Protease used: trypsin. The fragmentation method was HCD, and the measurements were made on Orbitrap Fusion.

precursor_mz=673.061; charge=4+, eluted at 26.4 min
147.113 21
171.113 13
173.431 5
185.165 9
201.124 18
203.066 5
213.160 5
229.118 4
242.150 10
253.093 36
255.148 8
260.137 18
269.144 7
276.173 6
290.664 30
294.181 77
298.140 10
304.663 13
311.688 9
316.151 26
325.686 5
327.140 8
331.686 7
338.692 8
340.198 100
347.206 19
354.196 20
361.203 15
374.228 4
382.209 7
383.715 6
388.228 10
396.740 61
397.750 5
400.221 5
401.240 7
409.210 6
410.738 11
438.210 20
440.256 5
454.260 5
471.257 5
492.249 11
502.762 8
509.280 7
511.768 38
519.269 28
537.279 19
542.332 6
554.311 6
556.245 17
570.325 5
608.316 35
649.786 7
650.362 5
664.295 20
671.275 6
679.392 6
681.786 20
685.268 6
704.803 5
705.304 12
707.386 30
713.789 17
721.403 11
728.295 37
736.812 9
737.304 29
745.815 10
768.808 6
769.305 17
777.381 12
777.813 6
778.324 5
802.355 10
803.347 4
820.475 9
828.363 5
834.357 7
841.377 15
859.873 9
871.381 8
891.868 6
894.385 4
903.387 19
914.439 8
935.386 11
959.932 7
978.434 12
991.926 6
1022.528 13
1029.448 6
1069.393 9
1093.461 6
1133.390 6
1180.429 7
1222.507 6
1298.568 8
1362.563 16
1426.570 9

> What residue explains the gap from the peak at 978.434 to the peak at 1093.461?
The separation is 115.027, consistent with aspartate (D) at residue mass 115.027.

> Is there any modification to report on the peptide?
Yes, record oxidation on M14 and oxidation on M21.

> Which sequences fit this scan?
HDGKVAVLSDIQGM(ox)EDHLGDM(ox)DFK
Match probability: 99%

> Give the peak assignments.
147.113 [y_1], 171.113 [int(VA)], 185.165 [int(VL-CO)], 201.124 [int(LS)], 203.066 [int(SD)], 213.160 [int(VL)], 229.118 [int(DI)], 242.150 [int(IQ)], 253.093 [b_2], 260.137 [b_5-H2O^2+], 269.144 [b_5^2+], 276.173 [y_2-H2O], 294.181 [y_2], 298.140 [int(LSD-H2O)], 304.663 [b_6^2+], 316.151 [int(LSD)], 354.196 [b_7^2+], 400.221 [int(DGKV)], 409.210 [y_3], 410.738 [b_8^2+], 438.210 [b_4], 454.260 [b_9^2+], 492.249 [y_4-CH4SO], 502.762 [b_10-H2O^2+], 509.280 [a_5], 511.768 [b_10^2+], 519.269 [b_5-H2O], 537.279 [b_5], 556.245 [y_4], 608.316 [b_6], 664.295 [y_6-CH4SO], 671.275 [y_5], 679.392 [a_7], 681.786 [y_12-CH4SO^2+], 685.268 [y_11^2+], 707.386 [b_7], 713.789 [y_12^2+], 728.295 [y_6], 745.815 [y_13-CH4SO^2+], 768.808 [y_13-H2O^2+], 769.305 [y_13-NH3^2+], 777.381 [y_7-CH4SO], 777.813 [y_13^2+], 802.355 [y_14-CH4SO^2+], 820.475 [b_8], 834.357 [y_14^2+], 841.377 [y_7], 859.873 [y_15-CH4SO^2+], 891.868 [y_15^2+], 903.387 [y_16-CH4SO^2+], 914.439 [y_8-CH4SO], 935.386 [y_16^2+], 959.932 [y_17-CH4SO^2+], 978.434 [y_8], 991.926 [y_17^2+], 1022.528 [b_10], 1093.461 [y_9], 1222.507 [y_10], 1362.563 [y_12-CH4SO], 1426.570 [y_12]